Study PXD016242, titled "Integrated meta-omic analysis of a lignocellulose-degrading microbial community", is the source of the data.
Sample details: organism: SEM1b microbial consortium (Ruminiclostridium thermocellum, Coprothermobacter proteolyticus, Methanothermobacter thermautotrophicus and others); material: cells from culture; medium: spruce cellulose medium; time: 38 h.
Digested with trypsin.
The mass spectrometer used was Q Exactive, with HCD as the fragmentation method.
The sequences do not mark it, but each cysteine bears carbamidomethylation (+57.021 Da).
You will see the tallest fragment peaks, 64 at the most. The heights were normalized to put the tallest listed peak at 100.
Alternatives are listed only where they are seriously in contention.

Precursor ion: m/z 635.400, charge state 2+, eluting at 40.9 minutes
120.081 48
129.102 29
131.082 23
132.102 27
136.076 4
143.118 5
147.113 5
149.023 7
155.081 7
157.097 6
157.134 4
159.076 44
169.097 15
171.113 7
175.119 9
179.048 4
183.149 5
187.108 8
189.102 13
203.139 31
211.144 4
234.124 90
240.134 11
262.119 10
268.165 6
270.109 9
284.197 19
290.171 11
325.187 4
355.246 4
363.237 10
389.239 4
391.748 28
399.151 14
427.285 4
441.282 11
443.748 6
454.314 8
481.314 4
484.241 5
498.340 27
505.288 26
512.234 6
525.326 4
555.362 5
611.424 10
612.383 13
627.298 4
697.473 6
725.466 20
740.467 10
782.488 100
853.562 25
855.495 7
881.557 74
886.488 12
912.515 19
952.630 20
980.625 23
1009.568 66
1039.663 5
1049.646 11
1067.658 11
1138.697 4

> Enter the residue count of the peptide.
A total of 13 residues.

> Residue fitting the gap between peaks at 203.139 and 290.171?
Observed difference: 87.032. Matching residue: serine (S). Residue mass: 87.032.

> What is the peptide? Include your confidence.
RVVVTGLGVVSAL
Chance of being right: 99%

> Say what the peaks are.
132.102 -> y1, 203.139 -> y2, 290.171 -> y3, 355.246 -> b3, 363.237 -> b7^2, 389.239 -> y4, 391.748 -> b8^2, 441.282 -> b9^2, 454.314 -> b4, 525.326 -> b11-H2O^2, 555.362 -> b5, 612.383 -> b6, 697.473 -> a7, 725.466 -> b7, 782.488 -> b8, 853.562 -> a9, 881.557 -> b9, 952.630 -> a10, 980.625 -> b10, 1039.663 -> a11, 1049.646 -> b11-H2O, 1067.658 -> b11, 1138.697 -> b12